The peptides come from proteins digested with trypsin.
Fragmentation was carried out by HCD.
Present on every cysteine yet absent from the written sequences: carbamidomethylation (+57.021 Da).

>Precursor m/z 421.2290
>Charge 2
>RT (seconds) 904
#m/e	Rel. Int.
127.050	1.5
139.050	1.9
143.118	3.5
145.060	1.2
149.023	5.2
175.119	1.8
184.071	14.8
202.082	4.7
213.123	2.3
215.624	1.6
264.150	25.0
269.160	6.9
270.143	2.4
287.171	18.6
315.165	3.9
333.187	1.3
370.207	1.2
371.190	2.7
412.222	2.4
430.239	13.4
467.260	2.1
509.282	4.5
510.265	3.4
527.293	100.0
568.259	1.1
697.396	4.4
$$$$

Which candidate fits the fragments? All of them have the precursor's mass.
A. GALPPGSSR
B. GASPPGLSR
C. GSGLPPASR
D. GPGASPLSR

Option C. Looking at matched b and y ions, we get 1 for A, 1 for B, 11 for C and 1 for D.

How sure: near certain, 99%
Assigned peaks:
527.293 → y(5)
264.150 → y(5)^2
287.171 → a(4)
184.071 → b(3)-18
430.239 → y(4)
202.082 → b(3)
697.396 → y(7)
315.165 → b(4)
510.265 → y(5)-17
412.222 → b(5)
175.119 → y(1)
215.624 → y(4)^2
127.050 → b(2)-18
333.187 → y(3)
145.060 → b(2)